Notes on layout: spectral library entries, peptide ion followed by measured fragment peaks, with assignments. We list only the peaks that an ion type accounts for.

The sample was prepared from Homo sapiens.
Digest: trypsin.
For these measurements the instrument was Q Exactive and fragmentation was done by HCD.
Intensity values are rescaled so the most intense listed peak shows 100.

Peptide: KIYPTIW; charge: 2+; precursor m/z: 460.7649
70.066	6	Imm-P
84.081	33	Imm-K-NH3
86.097	65	Imm-L/I
101.107	3	a1
159.091	26	Imm-W
187.086	3	y1-H2O
205.096	100	y1
242.186	3	b2
293.173	2	b5-H2O²⁺
294.179	16	internal PTI-H2O
312.190	25	internal PTI
318.180	12	y2
344.160	5	internal YPT-H2O
362.168	5	internal YPT
377.252	6	a3
387.238	7	b3-H2O
405.248	15	b3
475.254	8	internal IYPT
516.279	7	y4
585.337	19	b5-H2O
603.348	19	b5
688.437	17	a6
698.418	14	b6-H2O
716.430	36	b6
Chance of being right: 0.90